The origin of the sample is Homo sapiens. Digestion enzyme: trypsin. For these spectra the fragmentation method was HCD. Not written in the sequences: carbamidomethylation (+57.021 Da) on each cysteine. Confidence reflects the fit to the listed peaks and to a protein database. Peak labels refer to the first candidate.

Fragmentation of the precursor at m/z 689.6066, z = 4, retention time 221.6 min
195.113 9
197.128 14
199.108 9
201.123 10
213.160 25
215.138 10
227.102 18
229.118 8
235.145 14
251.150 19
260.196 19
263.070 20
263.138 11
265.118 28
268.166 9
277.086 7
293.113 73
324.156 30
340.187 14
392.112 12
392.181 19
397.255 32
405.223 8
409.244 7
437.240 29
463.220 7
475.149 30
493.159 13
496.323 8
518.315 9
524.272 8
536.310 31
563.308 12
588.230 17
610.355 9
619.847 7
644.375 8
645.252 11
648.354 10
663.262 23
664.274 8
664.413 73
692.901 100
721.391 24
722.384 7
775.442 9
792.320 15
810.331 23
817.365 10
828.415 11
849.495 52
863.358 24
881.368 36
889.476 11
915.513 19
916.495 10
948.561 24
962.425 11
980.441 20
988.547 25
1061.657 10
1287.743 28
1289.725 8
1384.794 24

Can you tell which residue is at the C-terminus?
Lysine, i.e. K.

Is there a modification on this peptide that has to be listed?
Yes, record oxidation on M2.

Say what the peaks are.
y(2) 260.196
y(3) 397.255
y(4) 496.323
y(6) 664.413
y(8) 849.495
y(9) 948.561
y(12) 1287.743
y(12)(2+) 644.375
y(13) 1384.794
y(13)(2+) 692.901
b(2) 263.070
b(3) 392.112
b(4) 493.159
b(6) 663.262
b(7) 810.331
b(8) 881.368
b(9) 980.441
y(7)-17 775.442
b(4)-18 475.149
b(5)-18 588.230
b(6)-18 645.252
b(7)-18 792.320
b(8)-18 863.358
b(9)-18 962.425
int PP 195.113
int VP 197.128
int PE-28 199.108
int EV-28 201.123
int LV 213.160
int TI 215.138
int PE 227.102
int EV 229.118
int VY-28 235.145
int HL 251.150
int VY 263.138
int YE-28 265.118
int PAV 268.166
int M[Oxidation]E 277.086
int YE 293.113
int PPE 324.156
int PEL 340.187
int VYE 392.181
int PAVH 405.223
int PPEL 437.240
int AVYE 463.220
int PPELV 536.310

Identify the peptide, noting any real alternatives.
DM[Oxidation]ETIGFAVYEVPPELVGQPAVHLK
Est. probability: 0.99